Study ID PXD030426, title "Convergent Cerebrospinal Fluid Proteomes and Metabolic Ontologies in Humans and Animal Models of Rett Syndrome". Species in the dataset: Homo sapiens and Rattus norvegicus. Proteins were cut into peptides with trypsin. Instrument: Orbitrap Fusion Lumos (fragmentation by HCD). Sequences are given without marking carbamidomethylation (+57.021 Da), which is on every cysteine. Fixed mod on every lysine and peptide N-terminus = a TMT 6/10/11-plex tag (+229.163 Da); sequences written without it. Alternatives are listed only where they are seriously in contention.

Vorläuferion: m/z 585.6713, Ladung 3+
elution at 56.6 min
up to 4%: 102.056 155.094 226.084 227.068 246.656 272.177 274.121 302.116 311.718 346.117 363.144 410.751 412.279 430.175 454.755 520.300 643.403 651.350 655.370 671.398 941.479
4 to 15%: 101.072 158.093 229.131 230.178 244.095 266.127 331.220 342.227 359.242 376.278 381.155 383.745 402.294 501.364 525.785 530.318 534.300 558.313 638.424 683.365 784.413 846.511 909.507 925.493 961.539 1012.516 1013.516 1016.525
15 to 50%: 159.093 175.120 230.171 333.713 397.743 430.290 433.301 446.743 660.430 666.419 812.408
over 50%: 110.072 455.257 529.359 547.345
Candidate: TVVHQDWLNGK, probability 99%
Monoisotopic mass: 1753.9881 Da | Intensity explained: 76% | Bonds covered: 10 of 10 | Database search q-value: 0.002 | Measured neutral mass: 1753.992 Da | Order not fixed by the main ion series: none
Fragment assignments:
y1: 376.28
y2: 433.30
y3: 547.35
y4: 660.43
y5: 846.51
y6: 961.54
b1: 331.22
b2: 430.29
b3: 529.36
b4: 666.42
b4++: 333.71
b5++: 397.74
b6: 909.51
b6++: 455.26
y3-NH3: 530.32
y4-NH3: 643.40
b2-H2O: 412.28
b6-NH3++: 446.74
a2: 402.29
a3: 501.36
a4: 638.42
internal QD: 244.10
internal HQ: 266.13
internal DW-CO: 274.12
internal DW: 302.12
internal HQD: 381.16
internal QDW: 430.18
immonium Q: 101.07
immonium H: 110.07
immonium W: 159.09
cleaved tag: 230.17